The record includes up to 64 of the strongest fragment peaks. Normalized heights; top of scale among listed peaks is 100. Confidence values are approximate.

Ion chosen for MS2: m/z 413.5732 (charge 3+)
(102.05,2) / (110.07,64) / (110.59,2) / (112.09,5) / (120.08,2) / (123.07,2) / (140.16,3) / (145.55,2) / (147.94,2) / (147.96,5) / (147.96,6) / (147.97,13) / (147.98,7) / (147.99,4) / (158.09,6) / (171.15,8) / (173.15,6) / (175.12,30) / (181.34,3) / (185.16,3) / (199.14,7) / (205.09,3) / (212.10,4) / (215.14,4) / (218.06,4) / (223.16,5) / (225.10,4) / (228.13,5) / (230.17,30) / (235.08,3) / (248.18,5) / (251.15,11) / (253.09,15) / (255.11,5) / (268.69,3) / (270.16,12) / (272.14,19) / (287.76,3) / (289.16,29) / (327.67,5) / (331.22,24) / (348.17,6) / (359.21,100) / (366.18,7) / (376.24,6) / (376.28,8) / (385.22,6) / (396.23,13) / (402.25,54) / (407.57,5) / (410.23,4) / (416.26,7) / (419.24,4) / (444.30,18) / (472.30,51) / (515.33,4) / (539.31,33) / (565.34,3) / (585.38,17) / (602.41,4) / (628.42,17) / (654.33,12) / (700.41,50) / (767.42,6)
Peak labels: 359.21 [b1], 110.07 [Imm-H], 402.25 [y3], 472.30 [b2], 700.41 [b4], 539.31 [y4], 175.12 [y1], 230.17 [cleaved tag], 289.16 [y2], 331.22 [a1], 272.14 [y2-NH3], 444.30 [a2], 585.38 [b3], 253.09 [int(DH)], 654.33 [y5], 270.16 [y4^2], 251.15 [int(HL)], 366.18 [int(LDH)], 385.22 [y3-NH3], 158.09 [y1-NH3], 767.42 [y6], 407.57 [parent-H2O^3], 223.16 [int(HL-CO)], 228.13 [int(LN)], 112.09 [Imm-R-NH3], 327.67 [y5^2], 225.10 [int(DH-CO)], 419.24 [b5^2], 410.23 [b5-H2O^2], 102.05 [Imm-E]
Hits:
1) (+229.16)-EILDHLNR | 99%
Elemental formula: C51[13C]4H92N15[15N]O16 | Precursor error: -0.3 ppm | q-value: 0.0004 | Order not fixed by the main ion series: none

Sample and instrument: Organism: Canis lupus familiaris. Experimental condition: strain: MDCK-II. Digestion: trypsin. MS/MS acquired on Orbitrap Fusion Lumos.